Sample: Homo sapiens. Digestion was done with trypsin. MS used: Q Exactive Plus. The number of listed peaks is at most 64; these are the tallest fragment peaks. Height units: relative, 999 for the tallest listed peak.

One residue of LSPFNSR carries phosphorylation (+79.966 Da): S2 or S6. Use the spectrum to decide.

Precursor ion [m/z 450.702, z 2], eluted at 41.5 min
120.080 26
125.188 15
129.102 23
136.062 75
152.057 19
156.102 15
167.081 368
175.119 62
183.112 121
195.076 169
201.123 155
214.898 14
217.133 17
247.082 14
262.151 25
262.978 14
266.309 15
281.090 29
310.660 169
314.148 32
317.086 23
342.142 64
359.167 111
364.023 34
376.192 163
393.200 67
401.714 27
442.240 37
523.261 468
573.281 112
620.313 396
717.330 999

Modified at S2: LS[+79.9663]PFNSR. There is a fit between y5^2 at 310.660, y4 at 523.261 and y5 at 620.313 and S2, and none between y5^2 at 310.660, y4 at 523.261 and y5 at 620.313 and S6.

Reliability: 0.99
Peak assignments: 120.08 imm F, 175.12 y1, 183.11 b2-H3PO4, 262.15 y2, 281.09 b2, 310.66 y5^2, 359.17 y3-NH3, 376.19 y3, 401.71 p-H3PO4^2, 523.26 y4, 620.31 y5